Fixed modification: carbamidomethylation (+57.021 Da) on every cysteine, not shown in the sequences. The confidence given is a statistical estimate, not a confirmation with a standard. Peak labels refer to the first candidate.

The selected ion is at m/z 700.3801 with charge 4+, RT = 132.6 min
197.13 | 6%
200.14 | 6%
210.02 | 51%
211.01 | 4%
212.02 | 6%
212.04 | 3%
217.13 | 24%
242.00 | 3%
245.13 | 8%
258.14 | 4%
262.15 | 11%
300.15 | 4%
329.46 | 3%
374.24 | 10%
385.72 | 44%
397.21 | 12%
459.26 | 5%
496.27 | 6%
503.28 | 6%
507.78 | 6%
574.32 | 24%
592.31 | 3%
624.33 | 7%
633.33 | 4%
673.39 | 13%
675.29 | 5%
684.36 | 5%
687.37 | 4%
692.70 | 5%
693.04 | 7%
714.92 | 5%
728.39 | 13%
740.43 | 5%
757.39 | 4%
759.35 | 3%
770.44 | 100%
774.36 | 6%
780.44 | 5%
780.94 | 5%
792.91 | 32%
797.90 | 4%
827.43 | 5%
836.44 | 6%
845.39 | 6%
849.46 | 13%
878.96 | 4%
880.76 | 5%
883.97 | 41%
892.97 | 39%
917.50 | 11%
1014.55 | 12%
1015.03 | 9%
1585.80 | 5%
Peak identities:
- 770.44: y7
- 385.72: y7^2
- 883.97: b17-18^2
- 892.97: b17^2
- 792.91: b15^2
- 217.13: int PF-28
- 574.32: y5
- 673.39: y6
- 849.46: b16^2
- 728.39: b14^2
- 397.21: int PVAE
- 1014.55: y9
- 917.50: y8
- 374.24: y3
- 1015.03: b19^2
- 245.13: int PF
- 624.33: int PVAEVQ
- 197.13: int PV
- 774.36: b8
- 507.78: y9^2
- 503.28: y4
- 200.14: b2
- 845.39: b9
- 496.27: int PVAEV
- 675.29: b7
- 459.26: y8^2
- 258.14: y2-17
- 300.15: int VAE
Top hit: AKN[Deamidated]GSTDVALVRIEELSPFPVAEVQK
Probability correct: 0.90
Competing matches: none
Mods: deamidation on N3; Chemical formula: C124H204N32O41; Error: +1.8 ppm; Share of listed intensity explained: 74%; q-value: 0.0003

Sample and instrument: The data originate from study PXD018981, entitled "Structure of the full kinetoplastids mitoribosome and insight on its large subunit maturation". Organisms in this study: Leishmania tarentolae and Trypanosoma cruzi cruzi. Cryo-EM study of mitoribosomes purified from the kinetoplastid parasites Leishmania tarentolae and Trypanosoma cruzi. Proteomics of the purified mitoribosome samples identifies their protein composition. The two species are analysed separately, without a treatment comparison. Digestion protease: trypsin. Spectra from Q Exactive.